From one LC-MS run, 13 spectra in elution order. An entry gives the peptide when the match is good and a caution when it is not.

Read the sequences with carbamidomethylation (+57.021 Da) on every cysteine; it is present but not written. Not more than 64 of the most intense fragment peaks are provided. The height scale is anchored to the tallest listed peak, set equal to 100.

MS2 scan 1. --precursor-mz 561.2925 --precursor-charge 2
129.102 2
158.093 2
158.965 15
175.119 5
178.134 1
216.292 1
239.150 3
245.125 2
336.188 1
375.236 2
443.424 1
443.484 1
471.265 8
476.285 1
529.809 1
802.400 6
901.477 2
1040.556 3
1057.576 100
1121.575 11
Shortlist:
1) VRENM(ox)TLSR: highly likely
Backbone bonds with an ion: 3 of 8 | From protein: Elongation factor Ts (tsf, A0A0B7GS02) | Position in protein: 122-130
Interpreted peaks:
y1	175.119
y3	375.236
y4	476.285
y1-NH3	158.093
y2-NH3	245.125
y7-CH4SO	802.400
b2-NH3	239.150
parent	1121.575

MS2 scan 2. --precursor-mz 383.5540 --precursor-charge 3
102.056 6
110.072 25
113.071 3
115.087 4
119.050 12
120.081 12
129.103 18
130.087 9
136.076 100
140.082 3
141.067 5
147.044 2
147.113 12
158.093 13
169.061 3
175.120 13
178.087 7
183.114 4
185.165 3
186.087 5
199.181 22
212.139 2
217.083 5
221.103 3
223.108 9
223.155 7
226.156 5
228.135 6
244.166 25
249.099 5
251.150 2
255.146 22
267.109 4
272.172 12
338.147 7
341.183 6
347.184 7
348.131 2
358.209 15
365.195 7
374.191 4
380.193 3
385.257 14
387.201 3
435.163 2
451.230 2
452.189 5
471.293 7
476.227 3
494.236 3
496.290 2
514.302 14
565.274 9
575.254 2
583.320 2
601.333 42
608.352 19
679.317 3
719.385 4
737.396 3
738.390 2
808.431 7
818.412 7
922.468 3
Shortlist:
1) LINAEHINPK: almost certain
Backbone bonds with an ion: 8 of 9 | From protein: Glycerol-3-phosphate dehydrogenase [NAD(P)+] (gpsA, A0A0B7GXJ9) | Position in protein: 39-48
Interpreted peaks:
y1	147.113
y2	244.166
y3	358.209
y4	471.293
y5	608.352
y6	737.396
y7	808.431
y8	922.468
y1-H2O	129.103
y1-NH3	130.087
y2-H2O	226.156
y3-NH3	341.183
y6-H2O	719.385
a2	199.181
int AEH	338.147
int HIN	365.195
int EHI	380.193
int AEHI	451.230
int NAEH	452.189
int EHIN	494.236
imm E	102.056
imm H	110.072

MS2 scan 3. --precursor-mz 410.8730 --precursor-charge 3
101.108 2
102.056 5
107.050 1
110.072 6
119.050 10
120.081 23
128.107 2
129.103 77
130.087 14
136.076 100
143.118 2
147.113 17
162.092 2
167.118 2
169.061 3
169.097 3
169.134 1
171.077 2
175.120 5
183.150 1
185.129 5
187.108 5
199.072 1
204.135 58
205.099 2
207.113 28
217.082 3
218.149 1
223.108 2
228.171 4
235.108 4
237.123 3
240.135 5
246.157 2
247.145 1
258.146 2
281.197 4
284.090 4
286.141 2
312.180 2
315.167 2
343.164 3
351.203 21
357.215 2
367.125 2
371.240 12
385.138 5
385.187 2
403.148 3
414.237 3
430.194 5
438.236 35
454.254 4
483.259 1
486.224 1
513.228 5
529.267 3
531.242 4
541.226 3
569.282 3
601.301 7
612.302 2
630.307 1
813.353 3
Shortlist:
1) VKEGDTYSFGK: almost certain
Backbone bonds with an ion: 9 of 10 | From protein: FprA family A-type flavoprotein (FUT82_13570, A0A0B7GWN0) | Position in protein: 126-136
Interpreted peaks:
y1	147.113
y2	204.135
y3	351.203
y4	438.236
y5	601.301
b2	228.171
b3	357.215
b4	414.237
b5	529.267
b6	630.307
y1-H2O	129.103
y1-NH3	130.087
y2-NH3	187.108
y6-NH3 2+	343.164
b6-H2O	612.302
int DT-H2O	199.072
int FG	205.099
int SF-CO	207.113
int DT	217.082
int SF	235.108
int KE-H2O	240.135
int KE	258.146
int KEG	315.167
int EGDT	403.148
int KEGD	430.194
imm K	101.108
imm E	102.056
imm F	120.081
imm Y	136.076

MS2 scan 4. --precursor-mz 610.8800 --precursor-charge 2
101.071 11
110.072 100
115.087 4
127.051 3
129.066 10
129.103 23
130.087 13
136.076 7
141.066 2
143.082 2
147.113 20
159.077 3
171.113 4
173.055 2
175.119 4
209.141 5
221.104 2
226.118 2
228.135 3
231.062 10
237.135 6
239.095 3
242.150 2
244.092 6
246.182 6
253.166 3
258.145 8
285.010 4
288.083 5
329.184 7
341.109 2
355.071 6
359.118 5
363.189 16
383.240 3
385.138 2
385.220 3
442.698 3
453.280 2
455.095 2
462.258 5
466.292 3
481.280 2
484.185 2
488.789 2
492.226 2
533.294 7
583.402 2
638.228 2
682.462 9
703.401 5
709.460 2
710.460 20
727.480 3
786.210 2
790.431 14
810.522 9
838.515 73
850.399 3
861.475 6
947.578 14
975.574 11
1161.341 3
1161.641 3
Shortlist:
1) IRDLIVQHVK: almost certain
Backbone bonds with an ion: 5 of 9 | From protein: 5'-nucleotidase, C-terminal domain protein (Modular protein) (FUT82_02800, A0A0B7GW18) | Position in protein: 561-570
Interpreted peaks:
y1	147.113
y2	246.182
y3	383.240
b3	385.220
b6	710.460
b7	838.515
b8	975.574
y1-H2O	129.103
y1-NH3	130.087
b2-NH3	253.166
b4-NH3	481.280
a6	682.462
a7	810.522
a8	947.578
int HV-CO	209.141
int VQ	228.135
int HV	237.135
imm Q	101.071
imm H	110.072
Likely also present: AGDDASGLAVSEK/2 at m/z 610.30, with b2 129.066, b3 244.092, b4 359.118, y3 363.189, y4 462.258, y5 533.294, y7 703.401, y8 790.431

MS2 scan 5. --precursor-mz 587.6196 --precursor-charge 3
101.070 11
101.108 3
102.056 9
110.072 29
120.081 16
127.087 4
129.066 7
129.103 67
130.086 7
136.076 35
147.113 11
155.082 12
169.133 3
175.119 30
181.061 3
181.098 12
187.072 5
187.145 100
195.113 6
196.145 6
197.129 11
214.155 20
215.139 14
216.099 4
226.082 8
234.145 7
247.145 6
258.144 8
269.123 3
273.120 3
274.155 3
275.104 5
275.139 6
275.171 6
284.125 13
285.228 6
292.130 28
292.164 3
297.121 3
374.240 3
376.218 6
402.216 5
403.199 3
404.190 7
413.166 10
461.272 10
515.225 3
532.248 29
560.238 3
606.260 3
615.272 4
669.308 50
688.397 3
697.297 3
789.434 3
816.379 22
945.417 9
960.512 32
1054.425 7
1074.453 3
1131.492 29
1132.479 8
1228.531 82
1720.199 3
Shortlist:
1) KYQIPGEEFHQNDR: almost certain
Backbone bonds with an ion: 10 of 13 | From protein: Transcription termination/antitermination protein NusA (nusA, A0A0B7GWF1) | Position in protein: 162-175
Interpreted peaks:
y1	175.119
y3	404.190
y4	532.248
y5	669.308
y6	816.379
y7	945.417
y8	1074.453
y9	1131.492
y10	1228.531
b2	292.164
y2-NH3	273.120
y4-NH3	515.225
y10-NH3 2+	606.260
b2-H2O	274.155
b2-NH3	275.139
b3-H2O	402.216
b3-NH3	403.199
a1	101.108
int PG-CO	127.087
int PG	155.082
int GE	187.072
int PGE	284.125
int YQ	292.130
int PGEE	413.166
int PGEEF	560.238
int PGEEFH	697.297
imm Q	101.070
imm E	102.056
imm H	110.072
imm F	120.081
imm Y	136.076

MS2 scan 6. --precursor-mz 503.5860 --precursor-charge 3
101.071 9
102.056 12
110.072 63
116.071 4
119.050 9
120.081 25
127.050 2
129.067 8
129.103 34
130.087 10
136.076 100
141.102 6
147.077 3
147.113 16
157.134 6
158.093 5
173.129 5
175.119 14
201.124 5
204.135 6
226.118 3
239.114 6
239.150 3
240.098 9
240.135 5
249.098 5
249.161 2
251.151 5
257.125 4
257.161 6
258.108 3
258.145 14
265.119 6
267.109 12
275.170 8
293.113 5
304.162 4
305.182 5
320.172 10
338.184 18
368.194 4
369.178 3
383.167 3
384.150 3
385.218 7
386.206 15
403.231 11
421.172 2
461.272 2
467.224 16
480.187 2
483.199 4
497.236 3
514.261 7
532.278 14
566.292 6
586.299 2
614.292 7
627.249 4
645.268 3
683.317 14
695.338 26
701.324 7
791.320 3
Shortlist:
1) SLHEFSLYEQQK: almost certain
Backbone bonds with an ion: 10 of 11 | From protein: Nuclease SbcCD subunit D (sbcD, A0AAE6M5Y0) | Position in protein: 14-25
Interpreted peaks:
y1	147.113
y2	275.170
y3	403.231
y4	532.278
y5	695.338
b2	201.124
b3	338.184
b4	467.224
b5	614.292
b6	701.324
y1-H2O	129.103
y1-NH3	130.087
y2-H2O	257.161
y2-NH3	258.145
y3-H2O	385.218
y3-NH3	386.206
y4-H2O	514.261
b3-H2O	320.172
b6-H2O	683.317
a2	173.129
a5	586.299
int HE-CO	239.114
int EQ-H2O	240.098
int HE-H2O	249.098
int LH	251.151
int QQ	257.125
int EQ	258.108
int YE-CO	265.119
int HE	267.109
int YE	293.113
int YEQ	421.172
imm Q	101.071
imm E	102.056
imm H	110.072
imm F	120.081
imm Y	136.076

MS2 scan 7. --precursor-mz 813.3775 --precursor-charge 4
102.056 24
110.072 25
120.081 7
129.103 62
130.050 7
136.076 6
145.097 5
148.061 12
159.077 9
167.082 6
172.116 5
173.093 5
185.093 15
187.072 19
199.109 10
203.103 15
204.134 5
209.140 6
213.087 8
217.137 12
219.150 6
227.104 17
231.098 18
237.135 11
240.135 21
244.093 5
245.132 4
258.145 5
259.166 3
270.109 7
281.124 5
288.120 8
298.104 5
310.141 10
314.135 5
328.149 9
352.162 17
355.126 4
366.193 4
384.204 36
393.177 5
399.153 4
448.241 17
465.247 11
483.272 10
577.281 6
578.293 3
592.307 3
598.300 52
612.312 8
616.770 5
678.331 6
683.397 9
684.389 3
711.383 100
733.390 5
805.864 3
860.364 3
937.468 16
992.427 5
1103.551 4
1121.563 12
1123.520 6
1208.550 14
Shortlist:
1) FVHVDIPETTEGEGETEEKADSATTEKTAE: highly likely
Backbone bonds with an ion: 10 of 29 | From protein: Large ribosomal subunit protein bL25 (rplY, A0A0B7GS07) | Position in protein: 182-211
Interpreted peaks:
y1	148.061
y4	448.241
y5	577.281
y6	678.331
y11	1123.520
b3	384.204
b4	483.272
b5	598.300
b6	711.383
b8	937.468
y1-H2O	130.050
b3-H2O	366.193
b10-H2O	1121.563
a2	219.150
int AT-CO	145.097
int SA	159.077
int AT	173.093
int TT-H2O	185.093
int EG	187.072
int PE-CO	199.109
int TT	203.103
int VH-CO	209.140
int ET-H2O	213.087
int PE	227.104
int ET	231.098
int VH	237.135
int EK-H2O	240.135
int GEG	244.093
int EK	258.145
int TEG-H2O	270.109
int TEG	288.120
int PET-H2O	310.141
int PET	328.149
int HVD	352.162
int HVDI	465.247
imm E	102.056
imm H	110.072
imm F	120.081

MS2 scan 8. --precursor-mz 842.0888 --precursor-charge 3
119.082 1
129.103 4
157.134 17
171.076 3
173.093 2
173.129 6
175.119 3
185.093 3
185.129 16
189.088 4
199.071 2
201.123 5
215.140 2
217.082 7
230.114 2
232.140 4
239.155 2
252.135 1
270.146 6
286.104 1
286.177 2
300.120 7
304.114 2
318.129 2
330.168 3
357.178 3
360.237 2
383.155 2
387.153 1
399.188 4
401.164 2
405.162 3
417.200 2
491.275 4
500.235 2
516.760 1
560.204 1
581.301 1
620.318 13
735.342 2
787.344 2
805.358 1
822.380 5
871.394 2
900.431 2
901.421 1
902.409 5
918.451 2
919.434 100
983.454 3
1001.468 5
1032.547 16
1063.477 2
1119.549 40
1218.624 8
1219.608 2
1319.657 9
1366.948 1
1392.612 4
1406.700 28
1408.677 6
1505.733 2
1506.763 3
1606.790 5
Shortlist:
1) LATDTTSDITVSTVSLPSDEMKGR: almost certain
Backbone bonds with an ion: 17 of 23 | From protein: Ribonuclease Y (rny, A0A0B7GVG2) | Position in protein: 192-215
Interpreted peaks:
y1	175.119
y2	232.140
y3	360.237
y4	491.275
y5	620.318
y6	735.342
y7	822.380
y8	919.434
y9 2+	516.760
y10	1119.549
y11	1218.624
y12	1319.657
y13	1406.700
y15	1606.790
b2	185.129
b3	286.177
b8	805.358
b9	918.451
y8-H2O	901.421
y8-NH3	902.409
b8-H2O	787.344
b9-H2O	900.431
b10-H2O	1001.468
a2	157.134
int TS-H2O	171.076
int AT	173.093
int TV-CO	173.129
int PS	185.093
int TS	189.088
int TD-H2O	199.071
int TV	201.123
int IT	215.140
int TD	217.082
int TSD-H2O	286.104
int PSD	300.120
int TSD	304.114
int TDT	318.129
int DIT	330.168
int DTTS	405.162
int TSDI	417.200
int PSDEM	560.204

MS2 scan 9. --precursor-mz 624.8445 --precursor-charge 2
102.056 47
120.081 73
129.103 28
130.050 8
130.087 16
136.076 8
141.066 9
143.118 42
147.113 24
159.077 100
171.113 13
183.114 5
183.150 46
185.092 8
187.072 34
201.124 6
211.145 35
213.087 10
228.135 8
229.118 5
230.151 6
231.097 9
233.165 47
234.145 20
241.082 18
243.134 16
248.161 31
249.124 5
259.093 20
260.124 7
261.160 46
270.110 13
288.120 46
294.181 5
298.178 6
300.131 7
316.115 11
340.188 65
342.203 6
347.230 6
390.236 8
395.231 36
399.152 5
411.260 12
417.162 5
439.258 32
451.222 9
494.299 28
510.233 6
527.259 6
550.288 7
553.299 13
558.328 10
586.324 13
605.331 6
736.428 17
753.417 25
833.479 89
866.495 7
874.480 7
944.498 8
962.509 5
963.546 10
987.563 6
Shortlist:
1) AVDPISIYGVSK: highly likely
Backbone bonds with an ion: 8 of 11 | From protein: Polysaccharide biosynthesis protein (FUT82_03130, A0A0B7GR84) | Position in protein: 280-291
Interpreted peaks:
y1	147.113
y2	234.145
y4	390.236
y5	553.299
y7	753.417
y8	866.495
y9	963.546
b2	171.113
y1-H2O	129.103
y1-NH3	130.087
a2	143.118
imm Y	136.076
Likely also present: TGEEPLEVFTK/2 at m/z 625.32, with b2 159.077, y2 248.161, b3 288.120, y3 395.231, b4 417.162, y4 494.299, y6 736.428, y7 833.479

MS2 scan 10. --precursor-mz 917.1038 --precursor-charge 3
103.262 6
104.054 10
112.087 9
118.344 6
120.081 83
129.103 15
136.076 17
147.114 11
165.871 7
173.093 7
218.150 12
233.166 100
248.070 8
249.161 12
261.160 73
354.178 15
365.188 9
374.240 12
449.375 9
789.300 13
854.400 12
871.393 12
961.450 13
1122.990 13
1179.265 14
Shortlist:
1) FLIYSAAELKENHESYSMESAMAK: about even
Interpreted peaks:
y1	147.114
y2	218.150
y15 2+	871.393
b2	261.160
b3	374.240
y1-H2O	129.103
a2	233.166
imm M	104.054
imm F	120.081
imm Y	136.076

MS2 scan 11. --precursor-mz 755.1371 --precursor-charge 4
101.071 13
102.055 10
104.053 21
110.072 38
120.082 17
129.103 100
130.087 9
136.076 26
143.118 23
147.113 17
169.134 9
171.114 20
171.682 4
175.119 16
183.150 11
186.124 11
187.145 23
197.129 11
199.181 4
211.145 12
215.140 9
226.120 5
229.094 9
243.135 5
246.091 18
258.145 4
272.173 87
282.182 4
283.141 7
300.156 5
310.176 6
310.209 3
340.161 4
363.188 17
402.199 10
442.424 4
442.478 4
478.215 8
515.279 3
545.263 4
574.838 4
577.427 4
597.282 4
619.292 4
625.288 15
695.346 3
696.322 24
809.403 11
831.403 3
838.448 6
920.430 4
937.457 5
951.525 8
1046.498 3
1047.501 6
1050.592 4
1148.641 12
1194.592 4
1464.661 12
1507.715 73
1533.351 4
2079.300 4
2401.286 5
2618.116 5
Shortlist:
1) DGKTIEELGIYHPIAAEDKQIAFDSEK: highly likely
Backbone bonds with an ion: 9 of 26 | From protein: Small ribosomal subunit protein bS16 (rpsP, A0A0B7GYM5) | Position in protein: 38-64
Interpreted peaks:
y1	147.113
y3	363.188
y4	478.215
y5	625.288
y6	696.322
y7	809.403
y8	937.457
b4	402.199
b5	515.279
b5 2+	258.145
y1-H2O	129.103
y1-NH3	130.087
y8-NH3	920.430
b3-H2O	283.141
int PIA	282.182
int ELG	300.156
imm Q	101.071
imm E	102.055
imm H	110.072
imm F	120.082
imm Y	136.076

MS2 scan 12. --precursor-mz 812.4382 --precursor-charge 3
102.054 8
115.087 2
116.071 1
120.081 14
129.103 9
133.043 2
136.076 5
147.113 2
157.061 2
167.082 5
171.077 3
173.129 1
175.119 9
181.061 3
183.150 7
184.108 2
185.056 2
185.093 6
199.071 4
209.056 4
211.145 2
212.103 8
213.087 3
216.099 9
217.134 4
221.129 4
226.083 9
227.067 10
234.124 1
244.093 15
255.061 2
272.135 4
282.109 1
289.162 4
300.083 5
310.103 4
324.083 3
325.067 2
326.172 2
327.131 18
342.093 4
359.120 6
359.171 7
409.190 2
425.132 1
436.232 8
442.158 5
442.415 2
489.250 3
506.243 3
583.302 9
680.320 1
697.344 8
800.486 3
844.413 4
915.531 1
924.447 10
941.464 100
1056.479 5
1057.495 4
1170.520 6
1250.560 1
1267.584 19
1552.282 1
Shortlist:
1) TFKPLFETVCSPIDPSIITAAK: about even
Interpreted peaks:
y1	147.113
y8	800.486
y9	915.531
y1-H2O	129.103
a2	221.129
imm E	102.054
imm F	120.081
imm C(cam)	133.043
Likely also present: NEDPNDPFNFFNR/2 at m/z 813.35, with y1 175.119, b2 244.093, y2 289.162, b3 359.120, y3 436.232, y4 583.302, y5 697.344, y6 844.413, y7 941.464, y10 1267.584

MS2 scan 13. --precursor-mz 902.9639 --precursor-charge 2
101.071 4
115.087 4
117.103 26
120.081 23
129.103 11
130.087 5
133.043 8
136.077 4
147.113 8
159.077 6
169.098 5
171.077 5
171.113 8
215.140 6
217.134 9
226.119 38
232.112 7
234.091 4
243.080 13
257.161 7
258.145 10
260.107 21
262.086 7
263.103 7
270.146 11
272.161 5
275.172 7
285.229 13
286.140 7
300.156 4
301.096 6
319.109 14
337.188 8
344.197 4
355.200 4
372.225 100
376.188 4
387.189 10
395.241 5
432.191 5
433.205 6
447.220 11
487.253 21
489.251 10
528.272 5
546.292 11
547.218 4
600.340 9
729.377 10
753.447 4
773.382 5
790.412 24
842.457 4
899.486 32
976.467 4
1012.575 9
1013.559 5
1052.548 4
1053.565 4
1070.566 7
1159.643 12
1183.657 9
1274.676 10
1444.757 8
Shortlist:
1) VCTGLDFLGLEIDPQK: almost certain
Backbone bonds with an ion: 13 of 15 | From protein: Acetate kinase (ackA, A0A0B7H073) | Position in protein: 342-357
Interpreted peaks:
y1	147.113
y2	275.172
y3	372.225
y4	487.253
y5	600.340
y6	729.377
y7	842.457
y8	899.486
y9	1012.575
y10	1159.643
y11	1274.676
y13	1444.757
b2	260.107
y1-H2O	129.103
y1-NH3	130.087
y2-H2O	257.161
y2-NH3	258.145
y3-NH3	355.200
a2	232.112
int TG	159.077
int GL	171.113
int PQ	226.119
int CT-CO	234.091
int CT	262.086
int DF	263.103
int TGL	272.161
int GLD	286.140
int GLE	300.156
int CTG-H2O	301.096
int CTG	319.109
int LDF	376.188
int TGLD	387.189
int CTGL	432.191
imm Q	101.071
imm F	120.081
imm C(cam)	133.043
Likely also present: ITSEPVKDLSLVLAFDGEPFVNGEK/3 at m/z 902.14, with b2 215.140, y4 447.220, y5 546.292, y7 790.412, b11 1183.657

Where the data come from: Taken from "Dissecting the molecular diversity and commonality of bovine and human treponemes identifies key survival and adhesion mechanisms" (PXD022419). The sample: material: cell pellet. Proteolysis: trypsin. The instrument in this experiment was Q Exactive.